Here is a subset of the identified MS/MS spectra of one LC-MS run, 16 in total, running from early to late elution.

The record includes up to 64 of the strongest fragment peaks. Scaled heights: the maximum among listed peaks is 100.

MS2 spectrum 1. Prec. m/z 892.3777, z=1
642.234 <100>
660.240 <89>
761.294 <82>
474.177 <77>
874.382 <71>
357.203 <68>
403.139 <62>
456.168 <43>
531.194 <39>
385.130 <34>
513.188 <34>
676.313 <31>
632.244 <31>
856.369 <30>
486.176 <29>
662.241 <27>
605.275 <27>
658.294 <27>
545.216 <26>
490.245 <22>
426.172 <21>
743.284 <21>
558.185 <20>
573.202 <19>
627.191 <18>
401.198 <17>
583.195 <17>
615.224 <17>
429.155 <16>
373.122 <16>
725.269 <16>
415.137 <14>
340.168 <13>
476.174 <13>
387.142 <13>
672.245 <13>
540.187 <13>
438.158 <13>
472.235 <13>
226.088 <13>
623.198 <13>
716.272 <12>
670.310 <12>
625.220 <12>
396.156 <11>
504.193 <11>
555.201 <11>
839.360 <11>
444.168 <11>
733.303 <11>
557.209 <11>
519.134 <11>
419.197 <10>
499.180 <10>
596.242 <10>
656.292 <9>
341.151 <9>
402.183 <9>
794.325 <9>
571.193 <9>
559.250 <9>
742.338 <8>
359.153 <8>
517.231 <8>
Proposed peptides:
- SEADAGETL (almost certain, 99%)
Marked peaks: int AGET (359.153); b4-18 (385.130); int EADA (387.142); y4-18 (401.198); b4 (403.139); y4 (419.197); b5-18 (456.168); y5-18 (472.235); b5 (474.177); y5 (490.245); b6-18 (513.188); b6 (531.194); y6 (605.275); a7 (632.244); b7-18 (642.234); y7-18 (658.294); b7 (660.240); y7 (676.313); b8-18 (743.284); b8 (761.294); parent-18 (874.382)

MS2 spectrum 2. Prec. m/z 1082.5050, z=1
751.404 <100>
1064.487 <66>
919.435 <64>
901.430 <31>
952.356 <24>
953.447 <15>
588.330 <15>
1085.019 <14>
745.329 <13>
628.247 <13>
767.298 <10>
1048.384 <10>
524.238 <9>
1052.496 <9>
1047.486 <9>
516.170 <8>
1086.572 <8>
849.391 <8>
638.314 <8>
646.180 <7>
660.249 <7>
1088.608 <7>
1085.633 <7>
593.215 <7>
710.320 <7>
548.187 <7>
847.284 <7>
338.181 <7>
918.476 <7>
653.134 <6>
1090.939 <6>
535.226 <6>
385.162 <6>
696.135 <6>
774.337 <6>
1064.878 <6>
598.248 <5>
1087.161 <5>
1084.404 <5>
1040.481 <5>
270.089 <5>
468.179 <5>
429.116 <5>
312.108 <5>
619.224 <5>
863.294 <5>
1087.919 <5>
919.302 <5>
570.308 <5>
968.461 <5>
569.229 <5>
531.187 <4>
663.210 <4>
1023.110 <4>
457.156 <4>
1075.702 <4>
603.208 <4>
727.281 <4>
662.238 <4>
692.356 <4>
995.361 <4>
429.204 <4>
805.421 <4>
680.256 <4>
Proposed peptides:
- ESDINSVRY (almost certain, 99%)
Marked peaks: y2 (338.181); b6-18 (628.247); y5 (638.314); b7 (745.329); y6 (751.404); y7-17 (849.391); b8 (901.430); y8 (953.447); parent-18 (1064.487)

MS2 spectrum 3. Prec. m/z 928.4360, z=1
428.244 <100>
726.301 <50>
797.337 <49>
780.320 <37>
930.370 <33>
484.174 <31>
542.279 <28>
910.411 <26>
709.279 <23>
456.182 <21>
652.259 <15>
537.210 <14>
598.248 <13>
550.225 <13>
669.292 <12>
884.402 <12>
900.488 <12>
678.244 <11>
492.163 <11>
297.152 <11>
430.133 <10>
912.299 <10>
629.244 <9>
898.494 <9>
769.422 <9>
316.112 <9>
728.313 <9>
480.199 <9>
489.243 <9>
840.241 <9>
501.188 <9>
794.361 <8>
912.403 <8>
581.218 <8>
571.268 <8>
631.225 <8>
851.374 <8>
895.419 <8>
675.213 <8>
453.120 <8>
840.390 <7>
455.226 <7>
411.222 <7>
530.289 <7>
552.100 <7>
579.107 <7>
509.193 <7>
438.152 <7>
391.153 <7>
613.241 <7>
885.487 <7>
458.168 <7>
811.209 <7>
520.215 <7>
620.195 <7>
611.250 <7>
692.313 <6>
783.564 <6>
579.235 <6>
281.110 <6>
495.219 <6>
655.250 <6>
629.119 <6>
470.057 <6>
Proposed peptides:
- AEDANPAGAL (almost certain, 99%)
Marked peaks: int PAGA (297.152); b3 (316.112); y5 (428.244); b5-17 (484.174); b5 (501.188); y6 (542.279); b6-17 (581.218); b6 (598.248); b7-17 (652.259); b7 (669.292); b8-17 (709.279); b8 (726.301); b9-17 (780.320); b9 (797.337); y9-17 (840.390); parent-18 (910.411)

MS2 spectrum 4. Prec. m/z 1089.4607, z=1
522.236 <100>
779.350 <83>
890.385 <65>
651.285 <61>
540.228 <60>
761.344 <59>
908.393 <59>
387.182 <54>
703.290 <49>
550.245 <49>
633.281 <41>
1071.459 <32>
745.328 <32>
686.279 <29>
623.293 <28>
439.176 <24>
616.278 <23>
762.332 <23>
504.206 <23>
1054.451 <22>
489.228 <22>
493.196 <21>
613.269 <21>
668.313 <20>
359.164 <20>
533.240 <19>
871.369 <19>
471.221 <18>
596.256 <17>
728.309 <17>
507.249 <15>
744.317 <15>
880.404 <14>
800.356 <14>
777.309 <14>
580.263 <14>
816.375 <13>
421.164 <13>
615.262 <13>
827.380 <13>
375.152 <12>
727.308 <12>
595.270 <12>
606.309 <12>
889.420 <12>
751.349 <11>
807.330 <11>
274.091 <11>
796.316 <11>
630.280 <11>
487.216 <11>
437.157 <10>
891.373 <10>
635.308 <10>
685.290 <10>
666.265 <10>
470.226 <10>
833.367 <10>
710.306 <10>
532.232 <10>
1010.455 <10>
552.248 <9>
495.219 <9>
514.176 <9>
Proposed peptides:
- GSELYTQEY (almost certain, 99%)
Marked peaks: b4 (387.182); y3-18 (421.164); y3 (439.176); b5-18 (532.232); y4 (540.228); b5 (550.245); a6 (623.293); b6-18 (633.281); b6 (651.285); y5-18 (685.290); y5-17 (686.279); y5 (703.290); a7 (751.349); b7-18 (761.344); b7-17 (762.332); b7 (779.350); y6 (816.375); a8 (880.404); b8-18 (890.385); b8-17 (891.373); b8 (908.393); parent-18 (1071.459)

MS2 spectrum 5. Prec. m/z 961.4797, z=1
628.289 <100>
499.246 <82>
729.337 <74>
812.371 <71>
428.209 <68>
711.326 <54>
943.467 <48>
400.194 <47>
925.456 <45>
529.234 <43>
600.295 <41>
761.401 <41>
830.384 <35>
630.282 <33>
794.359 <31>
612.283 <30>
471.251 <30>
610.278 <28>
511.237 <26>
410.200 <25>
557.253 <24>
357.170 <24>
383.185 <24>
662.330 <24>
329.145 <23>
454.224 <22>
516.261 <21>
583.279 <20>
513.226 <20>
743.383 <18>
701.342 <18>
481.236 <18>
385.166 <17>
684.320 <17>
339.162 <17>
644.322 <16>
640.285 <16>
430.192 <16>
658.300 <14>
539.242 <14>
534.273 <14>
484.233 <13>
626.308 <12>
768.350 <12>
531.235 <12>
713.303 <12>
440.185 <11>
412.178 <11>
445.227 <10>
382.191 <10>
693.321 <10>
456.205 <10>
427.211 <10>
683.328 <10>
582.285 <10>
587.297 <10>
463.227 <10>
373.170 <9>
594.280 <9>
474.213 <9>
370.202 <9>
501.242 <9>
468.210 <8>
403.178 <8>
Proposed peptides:
- AEVGAAETTL (almost certain, 99%)
Marked peaks: int GAAE (329.145); b4 (357.170); int AAET (373.170); int AETT (403.178); b5-18 (410.200); b5 (428.209); y4-18 (445.227); a6 (471.251); b6-18 (481.236); b6 (499.246); y5-18 (516.261); y5 (534.273); y6-18 (587.297); a7 (600.295); b7-18 (610.278); b7 (628.289); y7-18 (644.322); y7 (662.330); a8 (701.342); b8-18 (711.326); b8 (729.337); y8-18 (743.383); y8 (761.401); b9-18 (812.371); b9 (830.384); parent-18 (943.467)

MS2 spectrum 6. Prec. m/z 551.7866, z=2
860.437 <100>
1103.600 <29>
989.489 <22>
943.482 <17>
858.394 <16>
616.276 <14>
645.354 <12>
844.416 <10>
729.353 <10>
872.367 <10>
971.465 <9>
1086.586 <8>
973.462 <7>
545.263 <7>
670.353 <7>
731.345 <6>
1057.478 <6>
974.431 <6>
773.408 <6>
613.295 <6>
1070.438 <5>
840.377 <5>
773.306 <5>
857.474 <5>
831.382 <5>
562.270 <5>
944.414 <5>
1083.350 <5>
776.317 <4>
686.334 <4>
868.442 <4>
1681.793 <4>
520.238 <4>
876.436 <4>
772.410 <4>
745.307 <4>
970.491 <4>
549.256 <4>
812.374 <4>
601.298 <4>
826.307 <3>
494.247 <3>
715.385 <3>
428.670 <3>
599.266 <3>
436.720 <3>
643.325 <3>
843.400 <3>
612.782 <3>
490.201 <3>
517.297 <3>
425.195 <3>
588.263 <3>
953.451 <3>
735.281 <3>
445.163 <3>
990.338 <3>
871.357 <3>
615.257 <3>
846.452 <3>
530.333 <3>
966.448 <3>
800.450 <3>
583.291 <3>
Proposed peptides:
- LESQDRELL (almost certain, 99%)
Marked peaks: y4 (530.333); y5 (645.354); b6 (729.353); y6 (773.408); b7-18 (840.377); y7-17 (843.400); b7 (858.394); y7 (860.437); a8 (943.482); b8-18 (953.451); b8 (971.465); y8 (989.489)

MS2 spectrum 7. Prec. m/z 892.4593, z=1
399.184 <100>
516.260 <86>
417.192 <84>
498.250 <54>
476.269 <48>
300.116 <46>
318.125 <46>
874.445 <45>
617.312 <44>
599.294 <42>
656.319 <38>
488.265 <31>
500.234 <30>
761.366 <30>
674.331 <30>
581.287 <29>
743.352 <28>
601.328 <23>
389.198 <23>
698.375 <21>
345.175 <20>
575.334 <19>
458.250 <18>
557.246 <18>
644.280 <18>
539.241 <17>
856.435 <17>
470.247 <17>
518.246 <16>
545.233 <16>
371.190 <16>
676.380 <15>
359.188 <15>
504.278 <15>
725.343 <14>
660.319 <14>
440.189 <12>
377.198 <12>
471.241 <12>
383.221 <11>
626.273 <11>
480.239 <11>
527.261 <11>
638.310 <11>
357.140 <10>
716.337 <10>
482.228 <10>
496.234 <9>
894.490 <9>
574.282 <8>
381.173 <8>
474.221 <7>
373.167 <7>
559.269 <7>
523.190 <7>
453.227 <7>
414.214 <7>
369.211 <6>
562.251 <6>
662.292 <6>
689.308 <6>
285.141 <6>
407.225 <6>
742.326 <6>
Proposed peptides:
- SETVVTGSL (almost certain, 99%)
Marked peaks: b3 (318.125); int VTGS (345.175); y4-18 (359.188); y4 (377.198); a4 (389.198); b4-18 (399.184); b4 (417.192); y5-18 (458.250); y5 (476.269); a5 (488.265); b5-18 (498.250); b5 (516.260); y6 (575.334); b6-18 (599.294); b6 (617.312); b7-18 (656.319); b7 (674.331); y7 (676.380); b8-18 (743.352); b8 (761.366); parent-18 (874.445)

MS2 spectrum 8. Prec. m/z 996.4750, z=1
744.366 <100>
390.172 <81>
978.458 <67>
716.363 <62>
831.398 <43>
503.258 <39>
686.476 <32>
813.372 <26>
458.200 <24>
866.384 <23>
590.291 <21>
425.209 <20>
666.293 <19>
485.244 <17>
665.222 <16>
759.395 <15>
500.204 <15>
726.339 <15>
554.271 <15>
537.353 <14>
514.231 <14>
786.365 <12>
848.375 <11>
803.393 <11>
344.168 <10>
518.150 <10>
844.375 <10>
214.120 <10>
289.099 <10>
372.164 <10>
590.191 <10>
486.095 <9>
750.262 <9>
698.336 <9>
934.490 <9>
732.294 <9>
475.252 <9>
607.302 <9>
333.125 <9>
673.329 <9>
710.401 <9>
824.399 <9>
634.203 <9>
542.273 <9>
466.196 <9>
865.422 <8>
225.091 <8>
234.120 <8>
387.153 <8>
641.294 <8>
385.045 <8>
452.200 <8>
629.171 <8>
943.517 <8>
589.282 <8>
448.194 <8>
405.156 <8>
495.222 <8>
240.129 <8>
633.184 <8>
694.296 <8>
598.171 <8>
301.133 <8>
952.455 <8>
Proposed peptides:
- ATFSSIHSF (almost certain, 99%)
Marked peaks: y3-18 (372.164); y3 (390.172); int SSIH (425.209); y4-18 (485.244); y4 (503.258); y5 (590.291); b6 (607.302); a7 (716.363); b7 (744.366); a8 (803.393); b8-18 (813.372); y7 (824.399); b8 (831.398); parent-18 (978.458)

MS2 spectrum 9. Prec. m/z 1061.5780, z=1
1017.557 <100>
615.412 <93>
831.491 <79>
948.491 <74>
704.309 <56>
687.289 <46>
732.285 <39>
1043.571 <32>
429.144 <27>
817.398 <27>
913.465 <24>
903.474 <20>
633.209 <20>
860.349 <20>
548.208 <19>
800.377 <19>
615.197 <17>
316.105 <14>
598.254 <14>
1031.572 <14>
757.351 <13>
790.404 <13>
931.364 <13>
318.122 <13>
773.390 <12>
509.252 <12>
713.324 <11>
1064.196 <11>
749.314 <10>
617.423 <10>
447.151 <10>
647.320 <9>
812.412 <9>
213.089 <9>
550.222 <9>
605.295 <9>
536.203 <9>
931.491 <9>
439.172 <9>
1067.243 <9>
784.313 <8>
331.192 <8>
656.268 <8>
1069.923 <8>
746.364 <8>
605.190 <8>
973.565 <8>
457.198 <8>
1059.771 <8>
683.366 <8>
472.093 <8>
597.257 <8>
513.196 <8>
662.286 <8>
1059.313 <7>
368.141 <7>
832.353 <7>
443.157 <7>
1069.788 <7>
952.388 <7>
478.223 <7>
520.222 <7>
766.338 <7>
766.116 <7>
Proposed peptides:
- TESETRILL (almost certain, 99%)
Marked peaks: b3 (318.122); b4-18 (429.144); b4 (447.151); a5 (520.222); b5 (548.208); y5 (615.412); b6-17 (687.289); b6 (704.309); b7-17 (800.377); b7 (817.398); y7 (831.491); b8-17 (913.465); parent-18 (1043.571)

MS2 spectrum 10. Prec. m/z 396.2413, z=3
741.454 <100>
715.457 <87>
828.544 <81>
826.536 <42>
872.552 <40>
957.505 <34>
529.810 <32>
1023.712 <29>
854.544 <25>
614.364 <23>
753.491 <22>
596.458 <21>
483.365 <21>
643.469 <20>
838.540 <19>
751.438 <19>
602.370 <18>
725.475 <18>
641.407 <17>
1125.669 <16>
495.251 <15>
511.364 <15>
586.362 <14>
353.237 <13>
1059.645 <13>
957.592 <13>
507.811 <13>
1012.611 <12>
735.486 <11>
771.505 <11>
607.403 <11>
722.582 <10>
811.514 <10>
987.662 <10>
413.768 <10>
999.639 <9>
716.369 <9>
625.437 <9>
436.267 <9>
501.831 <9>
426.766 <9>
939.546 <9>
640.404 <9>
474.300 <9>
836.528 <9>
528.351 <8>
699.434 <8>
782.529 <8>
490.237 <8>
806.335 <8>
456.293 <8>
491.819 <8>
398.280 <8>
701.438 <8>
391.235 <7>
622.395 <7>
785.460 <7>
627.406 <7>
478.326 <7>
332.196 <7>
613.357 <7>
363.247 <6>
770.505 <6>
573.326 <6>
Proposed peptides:
- KTELLRKIW (highly likely, 90%)
Marked peaks: int LRK (398.280); b7-17^2 (426.766); b8^2 (491.819); int LLRK (511.364); y8^2 (529.810); y4 (602.370); y5 (715.457); b6 (741.454); y6-17 (811.514); y6 (828.544); y7-18 (939.546); y7 (957.592)

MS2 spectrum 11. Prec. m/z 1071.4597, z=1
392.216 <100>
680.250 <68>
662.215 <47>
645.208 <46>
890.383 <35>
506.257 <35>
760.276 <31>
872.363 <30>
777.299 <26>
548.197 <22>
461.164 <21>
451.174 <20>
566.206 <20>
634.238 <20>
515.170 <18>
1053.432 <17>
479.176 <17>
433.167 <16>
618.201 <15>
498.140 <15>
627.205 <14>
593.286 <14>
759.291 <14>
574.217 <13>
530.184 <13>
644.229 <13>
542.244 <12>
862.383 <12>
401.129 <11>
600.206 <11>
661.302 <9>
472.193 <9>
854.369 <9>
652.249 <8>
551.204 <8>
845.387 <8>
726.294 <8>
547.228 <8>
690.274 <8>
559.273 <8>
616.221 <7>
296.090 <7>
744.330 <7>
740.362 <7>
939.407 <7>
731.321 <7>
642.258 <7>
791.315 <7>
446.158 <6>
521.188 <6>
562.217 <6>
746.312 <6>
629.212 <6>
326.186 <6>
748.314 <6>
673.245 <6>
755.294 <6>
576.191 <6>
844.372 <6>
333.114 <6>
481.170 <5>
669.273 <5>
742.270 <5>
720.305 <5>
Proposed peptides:
- ESDFSNPLY (almost certain, 99%)
Marked peaks: y3 (392.216); a4 (451.174); b4-18 (461.164); b4 (479.176); y4 (506.257); b5-18 (548.197); b5 (566.206); y5 (593.286); a6 (652.249); b6 (680.250); y6 (740.362); b7-18 (759.291); b7-17 (760.276); b7 (777.299); a8 (862.383); b8-18 (872.363); b8 (890.383)

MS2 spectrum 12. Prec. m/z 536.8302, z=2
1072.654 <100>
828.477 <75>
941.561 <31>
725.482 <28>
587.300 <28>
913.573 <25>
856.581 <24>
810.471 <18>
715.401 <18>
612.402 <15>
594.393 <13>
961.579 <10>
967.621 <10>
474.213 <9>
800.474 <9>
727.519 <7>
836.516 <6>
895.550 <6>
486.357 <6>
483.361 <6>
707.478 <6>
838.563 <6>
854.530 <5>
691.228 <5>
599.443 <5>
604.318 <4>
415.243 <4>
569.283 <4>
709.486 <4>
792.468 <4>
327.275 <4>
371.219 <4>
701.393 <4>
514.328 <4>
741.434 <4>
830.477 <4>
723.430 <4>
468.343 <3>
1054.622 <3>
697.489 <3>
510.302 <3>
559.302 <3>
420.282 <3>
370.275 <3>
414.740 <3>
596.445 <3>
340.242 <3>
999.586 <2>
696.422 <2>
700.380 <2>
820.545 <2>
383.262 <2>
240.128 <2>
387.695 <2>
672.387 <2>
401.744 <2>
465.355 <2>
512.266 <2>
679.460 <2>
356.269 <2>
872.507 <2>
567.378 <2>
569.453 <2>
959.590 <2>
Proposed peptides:
- SEEKIKLIL (almost certain, 99%)
Marked peaks: int KIK (370.275); b7^2 (414.740); y7-17^2 (420.282); y4-18 (468.343); b4 (474.213); int KIKL (483.361); y4 (486.357); a5 (559.302); b5-18 (569.283); b5 (587.300); y5 (599.443); b6 (715.401); a7 (800.474); b7-18 (810.471); b7 (828.477); y7-18 (838.563); y7 (856.581); a8 (913.573); b8 (941.561); y8-18 (967.621); parent (1072.654)

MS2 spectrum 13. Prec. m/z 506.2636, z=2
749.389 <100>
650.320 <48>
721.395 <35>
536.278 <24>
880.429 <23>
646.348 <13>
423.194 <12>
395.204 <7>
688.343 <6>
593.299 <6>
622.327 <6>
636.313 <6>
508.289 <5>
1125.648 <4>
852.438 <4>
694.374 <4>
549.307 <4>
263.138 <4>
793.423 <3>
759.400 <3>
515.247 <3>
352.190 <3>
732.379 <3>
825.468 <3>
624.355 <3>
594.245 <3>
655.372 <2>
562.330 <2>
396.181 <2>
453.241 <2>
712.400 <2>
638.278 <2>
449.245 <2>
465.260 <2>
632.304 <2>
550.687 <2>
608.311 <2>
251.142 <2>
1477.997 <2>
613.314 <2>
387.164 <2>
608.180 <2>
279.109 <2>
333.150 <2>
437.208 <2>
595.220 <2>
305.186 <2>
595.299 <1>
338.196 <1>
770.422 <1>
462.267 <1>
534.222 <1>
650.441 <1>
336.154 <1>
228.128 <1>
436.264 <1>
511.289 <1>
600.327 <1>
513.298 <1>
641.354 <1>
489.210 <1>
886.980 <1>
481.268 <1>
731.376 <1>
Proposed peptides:
- GEVHIGGVML (almost certain, 99%)
Marked peaks: int IGG (228.128); y2 (263.138); a4 (395.204); b4 (423.194); a5 (508.289); b5 (536.278); b6 (593.299); a7 (622.327); b7-18 (632.304); b7 (650.320); a8 (721.395); b8-18 (731.376); b8 (749.389); y8 (825.468); a9 (852.438); b9 (880.429)

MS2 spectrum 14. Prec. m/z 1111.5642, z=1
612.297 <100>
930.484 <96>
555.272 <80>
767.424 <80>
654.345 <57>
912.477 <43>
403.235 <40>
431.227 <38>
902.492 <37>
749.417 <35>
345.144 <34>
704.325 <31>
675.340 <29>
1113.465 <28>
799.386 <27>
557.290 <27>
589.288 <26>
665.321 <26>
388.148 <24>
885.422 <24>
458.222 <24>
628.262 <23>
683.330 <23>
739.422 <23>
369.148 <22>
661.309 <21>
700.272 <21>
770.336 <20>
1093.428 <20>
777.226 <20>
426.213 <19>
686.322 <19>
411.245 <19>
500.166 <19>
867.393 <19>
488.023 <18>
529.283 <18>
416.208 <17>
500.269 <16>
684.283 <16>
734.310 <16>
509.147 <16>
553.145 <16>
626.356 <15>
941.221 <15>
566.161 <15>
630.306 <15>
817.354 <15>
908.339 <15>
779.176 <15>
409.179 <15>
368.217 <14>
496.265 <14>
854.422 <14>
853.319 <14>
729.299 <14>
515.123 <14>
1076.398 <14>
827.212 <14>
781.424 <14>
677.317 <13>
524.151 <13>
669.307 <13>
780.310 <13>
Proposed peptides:
- IIDSAGPLYY (almost certain, 99%)
Marked peaks: y2 (345.144); int GPLY (431.227); y3 (458.222); b5 (500.269); y4 (555.272); b6 (557.290); y5 (612.297); b7 (654.345); y6 (683.330); a8 (739.422); b8-18 (749.417); b8 (767.424); y8-18 (867.393); y8 (885.422); a9 (902.492); b9-18 (912.477); b9 (930.484)

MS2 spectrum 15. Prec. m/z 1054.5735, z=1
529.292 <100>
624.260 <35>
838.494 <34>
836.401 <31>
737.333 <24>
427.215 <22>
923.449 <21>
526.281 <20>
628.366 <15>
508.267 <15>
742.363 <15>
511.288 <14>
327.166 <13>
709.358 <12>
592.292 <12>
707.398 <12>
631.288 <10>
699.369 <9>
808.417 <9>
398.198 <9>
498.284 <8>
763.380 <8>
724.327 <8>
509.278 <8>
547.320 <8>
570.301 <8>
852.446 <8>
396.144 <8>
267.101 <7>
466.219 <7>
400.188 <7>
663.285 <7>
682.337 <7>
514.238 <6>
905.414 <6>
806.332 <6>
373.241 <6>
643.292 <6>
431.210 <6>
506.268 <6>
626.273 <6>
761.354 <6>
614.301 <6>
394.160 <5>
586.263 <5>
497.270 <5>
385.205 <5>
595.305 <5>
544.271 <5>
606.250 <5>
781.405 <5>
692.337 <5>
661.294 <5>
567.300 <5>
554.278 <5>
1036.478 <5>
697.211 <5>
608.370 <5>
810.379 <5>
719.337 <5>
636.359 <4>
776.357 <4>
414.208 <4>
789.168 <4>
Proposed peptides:
- SEPLVPSAAAL (almost certain, 99%)
Marked peaks: int PSAA (327.166); int PSAAA (398.198); b4 (427.215); a5 (498.284); b5-18 (508.267); b5-18 isotope (509.278); y6-18 (511.288); b5 (526.281); y6 (529.292); y7 (628.366); b8-18 (763.380); b8 (781.405); y9 (838.494); b9 (852.446)

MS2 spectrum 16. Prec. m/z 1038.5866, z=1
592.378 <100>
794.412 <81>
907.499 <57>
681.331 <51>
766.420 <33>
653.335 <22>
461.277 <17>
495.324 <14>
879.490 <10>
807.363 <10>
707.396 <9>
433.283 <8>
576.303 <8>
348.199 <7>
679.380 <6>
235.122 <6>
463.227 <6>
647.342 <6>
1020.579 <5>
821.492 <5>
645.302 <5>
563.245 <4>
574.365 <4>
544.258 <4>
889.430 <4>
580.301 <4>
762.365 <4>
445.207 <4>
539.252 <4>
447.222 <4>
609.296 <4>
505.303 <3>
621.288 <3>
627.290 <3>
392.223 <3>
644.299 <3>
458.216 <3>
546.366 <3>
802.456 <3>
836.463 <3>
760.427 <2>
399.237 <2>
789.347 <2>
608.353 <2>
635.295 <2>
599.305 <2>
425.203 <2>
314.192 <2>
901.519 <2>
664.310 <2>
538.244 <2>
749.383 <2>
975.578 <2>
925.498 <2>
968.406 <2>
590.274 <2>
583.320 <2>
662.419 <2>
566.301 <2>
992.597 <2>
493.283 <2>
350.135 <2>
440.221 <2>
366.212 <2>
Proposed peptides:
- FAIDPHLLL (almost certain, 99%)
Marked peaks: int PHL (348.199); b4 (447.222); int PHLL (461.277); int IDPH (463.227); y4 (495.324); y5 (592.378); a6 (653.335); b6 (681.331); y6 (707.396); a7 (766.420); b7 (794.412); a8 (879.490); b8 (907.499); parent-18 (1020.579)

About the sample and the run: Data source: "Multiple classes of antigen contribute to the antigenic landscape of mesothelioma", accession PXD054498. Material from Homo sapiens was analysed. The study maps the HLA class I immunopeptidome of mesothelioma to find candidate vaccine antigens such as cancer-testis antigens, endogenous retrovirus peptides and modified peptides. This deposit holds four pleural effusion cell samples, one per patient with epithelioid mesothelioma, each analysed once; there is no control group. Conditions of this sample: material: pleural effusion cells; clinical group: epithelioid malignant pleural mesothelioma; extract: HLA class I peptides (W6/32 immunoprecipitation). Protease: none. Analysis was carried out on Bruker Daltonics timsTOF series.